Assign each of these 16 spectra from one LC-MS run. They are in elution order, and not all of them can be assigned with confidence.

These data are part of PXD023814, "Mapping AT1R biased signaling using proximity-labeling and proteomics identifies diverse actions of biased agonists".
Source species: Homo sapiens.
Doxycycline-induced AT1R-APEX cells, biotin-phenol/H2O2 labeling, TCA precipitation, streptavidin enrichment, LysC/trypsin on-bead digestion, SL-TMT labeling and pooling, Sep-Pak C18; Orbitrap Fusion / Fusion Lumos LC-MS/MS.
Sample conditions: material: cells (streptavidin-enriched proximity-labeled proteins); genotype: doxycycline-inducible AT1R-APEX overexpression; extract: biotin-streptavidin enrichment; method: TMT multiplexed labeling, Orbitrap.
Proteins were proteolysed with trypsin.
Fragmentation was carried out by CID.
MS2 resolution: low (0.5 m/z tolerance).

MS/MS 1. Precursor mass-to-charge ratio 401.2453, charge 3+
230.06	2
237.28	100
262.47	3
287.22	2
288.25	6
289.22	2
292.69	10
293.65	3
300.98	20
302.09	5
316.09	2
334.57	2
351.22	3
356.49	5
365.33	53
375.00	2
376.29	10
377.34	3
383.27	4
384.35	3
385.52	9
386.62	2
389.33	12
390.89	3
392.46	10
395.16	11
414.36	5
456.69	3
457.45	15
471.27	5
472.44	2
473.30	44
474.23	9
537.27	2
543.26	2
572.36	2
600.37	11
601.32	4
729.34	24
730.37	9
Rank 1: [+229.1629]-ALGEEPK[+229.1629] [very strong]
Fragment annotation:
230.06	2	none
237.28	100	y(2)++
262.47	3	none
287.22	2	none
288.25	6	none
289.22	2	none
292.69	10	none
293.65	3	none
300.98	20	b(4)++
302.09	5	none
316.09	2	none
334.57	2	none
351.22	3	none
356.49	5	none
365.33	53	b(5)++
375.00	2	none
376.29	10	y(1)
377.34	3	y(1) isotope
383.27	4	none
384.35	3	none
385.52	9	none
386.62	2	none
389.33	12	none
390.89	3	none
392.46	10	none
395.16	11	none
414.36	5	b(2)
456.69	3	none
457.45	15	none
471.27	5	b(3)
472.44	2	b(3) isotope
473.30	44	y(2)
474.23	9	y(2) isotope
537.27	2	none
543.26	2	none
572.36	2	none
600.37	11	b(4)
601.32	4	b(4) isotope
729.34	24	b(5)
730.37	9	b(5) isotope

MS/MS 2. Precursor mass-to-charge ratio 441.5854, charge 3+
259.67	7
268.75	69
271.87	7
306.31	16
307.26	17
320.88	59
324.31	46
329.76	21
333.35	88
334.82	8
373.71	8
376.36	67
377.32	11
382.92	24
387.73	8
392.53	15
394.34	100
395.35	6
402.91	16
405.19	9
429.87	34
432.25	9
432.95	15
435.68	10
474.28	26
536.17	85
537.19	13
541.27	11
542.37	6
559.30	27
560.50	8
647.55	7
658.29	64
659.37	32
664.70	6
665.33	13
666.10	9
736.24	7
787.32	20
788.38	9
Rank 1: [+229.1629]-EVTVEC[+57.0215]K[+229.1629] [very strong]
Fragment annotation:
259.67	7	none
268.75	69	y(2)++
271.87	7	none
306.31	16	none
307.26	17	none
320.88	59	b(4)-H2O++
324.31	46	none
329.76	21	b(4)++
333.35	88	y(3)++
334.82	8	none
373.71	8	none
376.36	67	y(1)
377.32	11	y(1) isotope
382.92	24	y(4)++
387.73	8	none
392.53	15	none
394.34	100	b(5)++
395.35	6	none
402.91	16	none
405.19	9	none
429.87	34	none
432.25	9	none
432.95	15	none
435.68	10	precursor-H2O+++
474.28	26	none
536.17	85	y(2)
537.19	13	y(2) isotope
541.27	11	b(3)-H2O
542.37	6	none
559.30	27	b(3)
560.50	8	none
647.55	7	none
658.29	64	b(4)
659.37	32	b(4) isotope
664.70	6	none
665.33	13	y(3)
666.10	9	none
736.24	7	none
787.32	20	b(5)
788.38	9	b(5) isotope

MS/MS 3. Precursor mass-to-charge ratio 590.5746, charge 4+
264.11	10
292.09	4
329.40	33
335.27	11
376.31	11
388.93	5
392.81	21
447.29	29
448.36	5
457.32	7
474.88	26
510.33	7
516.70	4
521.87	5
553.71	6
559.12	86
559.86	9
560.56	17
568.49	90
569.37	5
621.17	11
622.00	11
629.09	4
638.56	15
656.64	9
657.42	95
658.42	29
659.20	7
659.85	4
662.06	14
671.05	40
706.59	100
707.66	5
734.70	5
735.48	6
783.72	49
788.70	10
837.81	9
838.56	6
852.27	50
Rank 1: [+229.1629]-ARPDDEEGAAVAPGHPLAK[+229.1629] [very strong]
Fragment annotation:
264.11	10	none
292.09	4	none
329.40	33	y(4)++
335.27	11	b(4)++
376.31	11	y(1)
388.93	5	none
392.81	21	b(5)++
447.29	29	y(2)
448.36	5	y(2) isotope
457.32	7	b(2)
474.88	26	y(7)++
510.33	7	y(8)++
516.70	4	none
521.87	5	b(7)++
553.71	6	none
559.12	86	none
559.86	9	y(9)++
560.56	17	none
568.49	90	b(15)+++
569.37	5	none
621.17	11	b(10)++
622.00	11	none
629.09	4	none
638.56	15	b(17)+++
656.64	9	none
657.42	95	y(4)
658.42	29	y(4) isotope
659.20	7	none
659.85	4	none
662.06	14	b(11)-H2O++ or b(18)+++
671.05	40	b(11)++
706.59	100	b(12)++
707.66	5	none
734.70	5	none
735.48	6	none
783.72	49	b(14)++
788.70	10	y(14)++
837.81	9	none
838.56	6	none
852.27	50	b(15)++

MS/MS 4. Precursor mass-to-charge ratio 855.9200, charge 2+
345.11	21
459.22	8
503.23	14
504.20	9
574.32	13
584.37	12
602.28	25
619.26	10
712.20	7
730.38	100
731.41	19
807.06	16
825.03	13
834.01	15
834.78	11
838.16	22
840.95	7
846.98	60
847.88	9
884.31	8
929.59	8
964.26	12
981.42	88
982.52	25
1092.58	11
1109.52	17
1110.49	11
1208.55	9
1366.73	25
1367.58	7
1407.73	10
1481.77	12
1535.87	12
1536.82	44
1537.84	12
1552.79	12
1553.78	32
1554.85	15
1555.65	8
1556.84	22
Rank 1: [+229.1629]-DGTVQPGSSYWER [very strong]
Fragment annotation:
345.11	21	b(1)
459.22	8	none
503.23	14	b(3)
504.20	9	none
574.32	13	a(4)
584.37	12	b(4)-H2O
602.28	25	b(4)
619.26	10	none
712.20	7	b(5)-H2O
730.38	100	b(5)
731.41	19	b(5) isotope
807.06	16	none
825.03	13	none
834.01	15	none
834.78	11	none
838.16	22	none
840.95	7	none
846.98	60	precursor-H2O++
847.88	9	none
884.31	8	y(7)
929.59	8	none
964.26	12	none
981.42	88	y(8)
982.52	25	y(8) isotope
1092.58	11	none
1109.52	17	y(9)
1110.49	11	y(9) isotope
1208.55	9	y(10)
1366.73	25	y(12)
1367.58	7	y(12) isotope
1407.73	10	b(11)
1481.77	12	none
1535.87	12	none
1536.82	44	b(12)
1537.84	12	b(12) isotope
1552.79	12	none
1553.78	32	none
1554.85	15	none
1555.65	8	none
1556.84	22	none

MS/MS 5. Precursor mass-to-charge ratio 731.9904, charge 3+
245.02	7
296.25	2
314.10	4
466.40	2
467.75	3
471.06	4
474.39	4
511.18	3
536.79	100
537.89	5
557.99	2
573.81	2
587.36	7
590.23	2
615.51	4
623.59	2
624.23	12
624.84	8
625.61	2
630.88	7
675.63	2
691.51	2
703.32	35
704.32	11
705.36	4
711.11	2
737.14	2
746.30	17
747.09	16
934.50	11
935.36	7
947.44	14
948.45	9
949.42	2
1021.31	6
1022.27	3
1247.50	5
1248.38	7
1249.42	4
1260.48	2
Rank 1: [+229.1629]-C[+57.0215]EALPM[+15.9949]PESPDAANC[+57.0215]MR [strong]
Fragment annotation:
245.02	7	none
296.25	2	none
314.10	4	none
466.40	2	none
467.75	3	y(8)++
471.06	4	none
474.39	4	none
511.18	3	y(9)++
536.79	100	none
537.89	5	none
557.99	2	none
573.81	2	none
587.36	7	b(8)++
590.23	2	b(3)
615.51	4	none
623.59	2	none
624.23	12	y(11)++
624.84	8	none
625.61	2	none
630.88	7	b(9)++
675.63	2	none
691.51	2	none
703.32	35	b(4)
704.32	11	none
705.36	4	none
711.11	2	none
737.14	2	none
746.30	17	y(13)++
747.09	16	none
934.50	11	y(8)
935.36	7	y(8) isotope
947.44	14	b(6)
948.45	9	b(6) isotope
949.42	2	none
1021.31	6	y(9)
1022.27	3	y(9) isotope
1247.50	5	y(11)
1248.38	7	none
1249.42	4	none
1260.48	2	b(9)

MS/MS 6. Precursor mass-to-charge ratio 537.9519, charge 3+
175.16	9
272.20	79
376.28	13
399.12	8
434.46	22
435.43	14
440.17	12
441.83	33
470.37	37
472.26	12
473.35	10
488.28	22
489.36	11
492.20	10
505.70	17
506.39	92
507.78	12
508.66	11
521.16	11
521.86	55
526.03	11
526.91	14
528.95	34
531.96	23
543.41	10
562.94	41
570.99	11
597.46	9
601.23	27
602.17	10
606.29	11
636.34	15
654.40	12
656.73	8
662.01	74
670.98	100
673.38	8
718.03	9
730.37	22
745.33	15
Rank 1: [+229.1629]-LEIC[+57.0215]HEISEPR [very strong]
Fragment annotation:
175.16	9	y(1)
272.20	79	y(2)
376.28	13	none
399.12	8	none
434.46	22	y(7)++
435.43	14	none
440.17	12	none
441.83	33	b(5)++
470.37	37	none
472.26	12	b(2)
473.35	10	none
488.28	22	y(4)
489.36	11	none
492.20	10	none
505.70	17	none
506.39	92	b(6)++
507.78	12	none
508.66	11	none
521.16	11	none
521.86	55	none
526.03	11	none
526.91	14	none
528.95	34	none
531.96	23	precursor-H2O+++
543.41	10	none
562.94	41	b(7)++
570.99	11	y(9)++
597.46	9	b(8)-H2O++
601.23	27	y(5)
602.17	10	y(5) isotope
606.29	11	b(8)++
636.34	15	none
654.40	12	none
656.73	8	none
662.01	74	b(9)-H2O++
670.98	100	b(9)++
673.38	8	none
718.03	9	none
730.37	22	y(6)
745.33	15	b(4)

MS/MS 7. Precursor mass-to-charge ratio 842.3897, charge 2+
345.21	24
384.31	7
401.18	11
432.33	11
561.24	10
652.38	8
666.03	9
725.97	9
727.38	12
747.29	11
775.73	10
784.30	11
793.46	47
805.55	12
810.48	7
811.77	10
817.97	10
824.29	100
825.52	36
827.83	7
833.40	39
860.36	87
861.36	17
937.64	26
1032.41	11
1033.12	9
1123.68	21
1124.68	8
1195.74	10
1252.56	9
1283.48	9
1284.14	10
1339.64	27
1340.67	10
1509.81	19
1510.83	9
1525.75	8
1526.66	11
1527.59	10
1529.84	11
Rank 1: [+229.1629]-DSGYGDIWC[+57.0215]PER [very strong]
Fragment annotation:
345.21	24	b(1)
384.31	7	y(3)-NH3
401.18	11	y(3)
432.33	11	b(2)
561.24	10	y(4)
652.38	8	b(4)
666.03	9	none
725.97	9	none
727.38	12	none
747.29	11	y(5)
775.73	10	none
784.30	11	none
793.46	47	none
805.55	12	none
810.48	7	none
811.77	10	none
817.97	10	none
824.29	100	b(6)
825.52	36	none
827.83	7	none
833.40	39	precursor-H2O++
860.36	87	y(6)
861.36	17	y(6) isotope
937.64	26	b(7)
1032.41	11	y(8)
1033.12	9	none
1123.68	21	b(8)
1124.68	8	b(8) isotope
1195.74	10	y(9)
1252.56	9	y(10)
1283.48	9	b(9)
1284.14	10	none
1339.64	27	y(11)
1340.67	10	y(11) isotope
1509.81	19	b(11)
1510.83	9	b(11) isotope
1525.75	8	none
1526.66	11	none
1527.59	10	none
1529.84	11	none

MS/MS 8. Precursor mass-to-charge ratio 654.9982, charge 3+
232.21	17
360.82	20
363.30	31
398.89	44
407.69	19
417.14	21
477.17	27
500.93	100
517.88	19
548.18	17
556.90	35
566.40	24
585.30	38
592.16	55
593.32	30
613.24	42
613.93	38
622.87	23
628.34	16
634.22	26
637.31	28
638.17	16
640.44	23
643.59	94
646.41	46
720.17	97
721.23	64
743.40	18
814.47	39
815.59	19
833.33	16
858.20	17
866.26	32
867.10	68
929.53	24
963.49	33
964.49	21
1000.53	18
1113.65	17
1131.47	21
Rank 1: [+229.1629]-LLEASADANIQDNM[+15.9949]GR [strong]
Fragment annotation:
232.21	17	y(2)
360.82	20	none
363.30	31	none
398.89	44	none
407.69	19	none
417.14	21	none
477.17	27	none
500.93	100	b(8)++
517.88	19	y(9)++
548.18	17	none
556.90	35	none
566.40	24	y(10)-H2O++
585.30	38	b(3)
592.16	55	none
593.32	30	none
613.24	42	none
613.93	38	none
622.87	23	none
628.34	16	a(4)
634.22	26	none
637.31	28	none
638.17	16	none
640.44	23	none
643.59	94	none
646.41	46	none
720.17	97	none
721.23	64	none
743.40	18	b(5)
814.47	39	b(6)
815.59	19	b(6) isotope
833.33	16	none
858.20	17	none
866.26	32	b(14)++
867.10	68	none
929.53	24	b(7)
963.49	33	y(8)
964.49	21	y(8) isotope
1000.53	18	b(8)
1113.65	17	none
1131.47	21	y(10)-H2O

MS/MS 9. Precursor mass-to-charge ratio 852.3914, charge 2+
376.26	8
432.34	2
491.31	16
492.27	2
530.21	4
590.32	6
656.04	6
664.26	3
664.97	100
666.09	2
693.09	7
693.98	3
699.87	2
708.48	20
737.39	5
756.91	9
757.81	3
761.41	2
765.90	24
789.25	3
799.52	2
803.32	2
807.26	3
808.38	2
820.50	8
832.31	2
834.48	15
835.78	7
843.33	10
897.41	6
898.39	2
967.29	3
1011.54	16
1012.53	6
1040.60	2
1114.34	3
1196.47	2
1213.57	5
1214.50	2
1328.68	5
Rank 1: [+42.0106]-MDSPGYNC[+57.0215]FVDK[+229.1629] [very strong]
Fragment annotation:
376.26	8	y(1)
432.34	2	none
491.31	16	y(2)
492.27	2	y(2) isotope
530.21	4	b(5)
590.32	6	y(3)
656.04	6	none
664.26	3	none
664.97	100	y(9)++
666.09	2	none
693.09	7	none
693.98	3	none
699.87	2	none
708.48	20	y(10)++
737.39	5	y(4)
756.91	9	y(11)-H2O++
757.81	3	none
761.41	2	none
765.90	24	y(11)++
789.25	3	b(7)-H2O
799.52	2	none
803.32	2	none
807.26	3	b(7)
808.38	2	b(7) isotope
820.50	8	none
832.31	2	none
834.48	15	none
835.78	7	none
843.33	10	precursor-H2O++
897.41	6	y(5)
898.39	2	y(5) isotope
967.29	3	b(8)
1011.54	16	y(6)
1012.53	6	y(6) isotope
1040.60	2	none
1114.34	3	b(9)
1196.47	2	b(10)-NH3
1213.57	5	none
1214.50	2	none
1328.68	5	y(9)

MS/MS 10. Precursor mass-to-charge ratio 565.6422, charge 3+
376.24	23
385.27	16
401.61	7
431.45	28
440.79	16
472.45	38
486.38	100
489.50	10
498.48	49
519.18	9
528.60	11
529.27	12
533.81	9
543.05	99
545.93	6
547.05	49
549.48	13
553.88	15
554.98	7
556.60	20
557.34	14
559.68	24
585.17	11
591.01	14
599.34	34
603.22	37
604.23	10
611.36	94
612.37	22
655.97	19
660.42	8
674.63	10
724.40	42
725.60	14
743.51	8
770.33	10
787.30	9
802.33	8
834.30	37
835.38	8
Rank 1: [+229.1629]-EEDAC[+57.0215]HLIIPLR [very strong]
Fragment annotation:
376.24	23	none
385.27	16	y(3)
401.61	7	none
431.45	28	y(7)++
440.79	16	none
472.45	38	none
486.38	100	b(6)++
489.50	10	none
498.48	49	y(4)
519.18	9	none
528.60	11	none
529.27	12	none
533.81	9	b(7)-H2O++
543.05	99	b(7)++
545.93	6	none
547.05	49	y(9)++
549.48	13	none
553.88	15	none
554.98	7	none
556.60	20	none
557.34	14	none
559.68	24	precursor-H2O+++
585.17	11	none
591.01	14	none
599.34	34	b(8)++
603.22	37	b(3)
604.23	10	none
611.36	94	y(5)
612.37	22	y(5) isotope
655.97	19	b(9)++
660.42	8	none
674.63	10	none
724.40	42	y(6)
725.60	14	y(6) isotope
743.51	8	none
770.33	10	none
787.30	9	none
802.33	8	none
834.30	37	b(5)
835.38	8	b(5) isotope

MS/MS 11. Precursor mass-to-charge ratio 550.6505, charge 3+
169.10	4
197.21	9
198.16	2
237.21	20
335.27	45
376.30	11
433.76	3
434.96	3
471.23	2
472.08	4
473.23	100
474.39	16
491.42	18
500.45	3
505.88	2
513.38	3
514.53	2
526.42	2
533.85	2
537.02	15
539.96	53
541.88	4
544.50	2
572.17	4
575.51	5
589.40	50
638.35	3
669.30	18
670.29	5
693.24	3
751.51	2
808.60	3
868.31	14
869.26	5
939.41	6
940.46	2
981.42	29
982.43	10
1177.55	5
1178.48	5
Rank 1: [+229.1629]-EIDEHAGPVPK[+229.1629] [weak] or [+229.1629]-EIDEHAPGVPK[+229.1629] [very weak]
The order of two neighbouring residues is in doubt.
Fragment annotation for the first candidate:
169.10	4	none
197.21	9	none
198.16	2	none
237.21	20	y(2)++
335.27	45	y(4)++
376.30	11	y(1)
433.76	3	none
434.96	3	none
471.23	2	none
472.08	4	b(2)
473.23	100	y(2)
474.39	16	y(2) isotope
491.42	18	b(7)++
500.45	3	none
505.88	2	none
513.38	3	none
514.53	2	none
526.42	2	none
533.85	2	none
537.02	15	none
539.96	53	b(8)++
541.88	4	none
544.50	2	none
572.17	4	y(3)
575.51	5	none
589.40	50	b(9)++
638.35	3	none
669.30	18	y(4)
670.29	5	y(4) isotope
693.24	3	none
751.51	2	none
808.60	3	none
868.31	14	none
869.26	5	none
939.41	6	none
940.46	2	none
981.42	29	b(7)
982.43	10	b(7) isotope
1177.55	5	b(9)
1178.48	5	none

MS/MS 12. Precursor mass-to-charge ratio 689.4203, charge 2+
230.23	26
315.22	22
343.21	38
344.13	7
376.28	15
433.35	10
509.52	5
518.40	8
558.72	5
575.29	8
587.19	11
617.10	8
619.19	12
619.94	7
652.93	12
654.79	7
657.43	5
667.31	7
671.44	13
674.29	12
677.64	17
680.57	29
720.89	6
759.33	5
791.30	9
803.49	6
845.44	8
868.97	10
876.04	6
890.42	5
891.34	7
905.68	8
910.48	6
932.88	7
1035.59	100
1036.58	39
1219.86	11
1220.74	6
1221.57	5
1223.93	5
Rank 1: [+229.1629]-IPFTAWGK[+229.1629] [strong]
Fragment annotation:
230.23	26	none
315.22	22	a(1)
343.21	38	b(1)
344.13	7	none
376.28	15	y(1)
433.35	10	y(2)
509.52	5	none
518.40	8	y(7)++
558.72	5	none
575.29	8	none
587.19	11	b(3)
617.10	8	none
619.19	12	y(3)
619.94	7	none
652.93	12	none
654.79	7	none
657.43	5	none
667.31	7	none
671.44	13	none
674.29	12	none
677.64	17	none
680.57	29	precursor-H2O++
720.89	6	none
759.33	5	b(5)
791.30	9	y(5)
803.49	6	none
845.44	8	none
868.97	10	none
876.04	6	none
890.42	5	none
891.34	7	none
905.68	8	none
910.48	6	none
932.88	7	none
1035.59	100	y(7)
1036.58	39	y(7) isotope
1219.86	11	none
1220.74	6	none
1221.57	5	none
1223.93	5	none

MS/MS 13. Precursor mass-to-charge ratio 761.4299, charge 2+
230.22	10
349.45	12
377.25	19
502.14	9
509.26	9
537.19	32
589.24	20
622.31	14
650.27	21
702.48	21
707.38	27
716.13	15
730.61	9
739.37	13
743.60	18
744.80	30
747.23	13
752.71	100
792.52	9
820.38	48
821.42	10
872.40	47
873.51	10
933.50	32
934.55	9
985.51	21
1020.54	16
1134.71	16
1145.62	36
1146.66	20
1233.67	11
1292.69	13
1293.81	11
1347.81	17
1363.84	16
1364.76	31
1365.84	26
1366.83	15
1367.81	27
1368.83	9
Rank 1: [+229.1629]-FC[+57.0215]LGLLSNVNR [very strong]
Fragment annotation:
230.22	10	none
349.45	12	none
377.25	19	b(1)
502.14	9	y(4)
509.26	9	a(2)
537.19	32	b(2)
589.24	20	y(5)
622.31	14	a(3)
650.27	21	b(3)
702.48	21	y(6)
707.38	27	b(4)
716.13	15	none
730.61	9	none
739.37	13	none
743.60	18	none
744.80	30	none
747.23	13	none
752.71	100	precursor-H2O++
792.52	9	none
820.38	48	b(5)
821.42	10	b(5) isotope
872.40	47	y(8)
873.51	10	y(8) isotope
933.50	32	b(6)
934.55	9	b(6) isotope
985.51	21	y(9)
1020.54	16	b(7)
1134.71	16	b(8)
1145.62	36	y(10)
1146.66	20	y(10) isotope
1233.67	11	b(9)
1292.69	13	none
1293.81	11	none
1347.81	17	b(10)
1363.84	16	none
1364.76	31	none
1365.84	26	none
1366.83	15	none
1367.81	27	none
1368.83	9	none

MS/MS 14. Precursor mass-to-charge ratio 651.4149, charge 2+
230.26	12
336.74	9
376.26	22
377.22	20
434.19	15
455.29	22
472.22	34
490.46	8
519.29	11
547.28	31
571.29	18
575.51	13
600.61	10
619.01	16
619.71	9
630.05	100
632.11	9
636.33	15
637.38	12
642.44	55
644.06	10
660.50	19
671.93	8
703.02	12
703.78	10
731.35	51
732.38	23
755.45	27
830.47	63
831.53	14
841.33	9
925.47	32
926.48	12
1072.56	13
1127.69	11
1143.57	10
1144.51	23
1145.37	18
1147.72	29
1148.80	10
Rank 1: [+229.1629]-FGLLAVPSIR [very strong]
Fragment annotation:
230.26	12	none
336.74	9	none
376.26	22	none
377.22	20	b(1)
434.19	15	b(2)
455.29	22	none
472.22	34	y(4)
490.46	8	none
519.29	11	a(3)
547.28	31	b(3)
571.29	18	y(5)
575.51	13	none
600.61	10	none
619.01	16	none
619.71	9	none
630.05	100	none
632.11	9	none
636.33	15	none
637.38	12	none
642.44	55	none
644.06	10	none
660.50	19	b(4)
671.93	8	none
703.02	12	none
703.78	10	none
731.35	51	b(5)
732.38	23	b(5) isotope
755.45	27	y(7)
830.47	63	b(6)
831.53	14	b(6) isotope
841.33	9	none
925.47	32	y(9)
926.48	12	y(9) isotope
1072.56	13	none
1127.69	11	b(9)
1143.57	10	none
1144.51	23	none
1145.37	18	none
1147.72	29	none
1148.80	10	none

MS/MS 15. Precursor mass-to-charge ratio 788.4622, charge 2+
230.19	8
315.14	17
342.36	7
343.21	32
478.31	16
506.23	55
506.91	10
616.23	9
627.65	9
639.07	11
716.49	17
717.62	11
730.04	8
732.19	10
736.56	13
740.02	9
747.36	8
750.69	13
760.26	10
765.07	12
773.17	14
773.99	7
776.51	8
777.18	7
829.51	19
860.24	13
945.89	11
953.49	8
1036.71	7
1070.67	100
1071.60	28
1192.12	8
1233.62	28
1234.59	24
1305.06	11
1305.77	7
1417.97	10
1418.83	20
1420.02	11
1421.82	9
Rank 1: [+229.1629]-LYPILMSSGLPR [very strong]
Fragment annotation:
230.19	8	none
315.14	17	a(1)
342.36	7	none
343.21	32	b(1)
478.31	16	a(2)
506.23	55	b(2)
506.91	10	none
616.23	9	y(6)
627.65	9	none
639.07	11	none
716.49	17	b(4)
717.62	11	none
730.04	8	none
732.19	10	none
736.56	13	none
740.02	9	none
747.36	8	y(7)
750.69	13	none
760.26	10	none
765.07	12	none
773.17	14	none
773.99	7	none
776.51	8	none
777.18	7	none
829.51	19	b(5)
860.24	13	y(8)
945.89	11	none
953.49	8	none
1036.71	7	none
1070.67	100	y(10)
1071.60	28	y(10) isotope
1192.12	8	none
1233.62	28	y(11)
1234.59	24	y(11) isotope
1305.06	11	none
1305.77	7	none
1417.97	10	none
1418.83	20	none
1420.02	11	none
1421.82	9	none

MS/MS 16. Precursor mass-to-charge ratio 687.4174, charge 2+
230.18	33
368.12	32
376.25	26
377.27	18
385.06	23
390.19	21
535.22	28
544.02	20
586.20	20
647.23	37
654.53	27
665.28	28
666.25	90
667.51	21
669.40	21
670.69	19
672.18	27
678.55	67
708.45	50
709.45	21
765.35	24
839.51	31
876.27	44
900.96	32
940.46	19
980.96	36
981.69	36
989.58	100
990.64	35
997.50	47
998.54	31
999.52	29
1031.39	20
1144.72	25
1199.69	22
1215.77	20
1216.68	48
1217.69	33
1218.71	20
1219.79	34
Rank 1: [+229.1629]-FGTMPLLPIR [very strong]
Fragment annotation:
230.18	33	none
368.12	32	y(3)-NH3
376.25	26	none
377.27	18	none
385.06	23	y(3)
390.19	21	none
535.22	28	b(3)
544.02	20	none
586.20	20	none
647.23	37	none
654.53	27	none
665.28	28	none
666.25	90	b(4)
667.51	21	none
669.40	21	none
670.69	19	none
672.18	27	none
678.55	67	precursor-H2O++
708.45	50	y(6)
709.45	21	y(6) isotope
765.35	24	none
839.51	31	y(7)
876.27	44	b(6)
900.96	32	none
940.46	19	y(8)
980.96	36	none
981.69	36	none
989.58	100	b(7)
990.64	35	b(7) isotope
997.50	47	y(9)
998.54	31	y(9) isotope
999.52	29	none
1031.39	20	none
1144.72	25	none
1199.69	22	b(9)
1215.77	20	none
1216.68	48	none
1217.69	33	none
1218.71	20	none
1219.79	34	none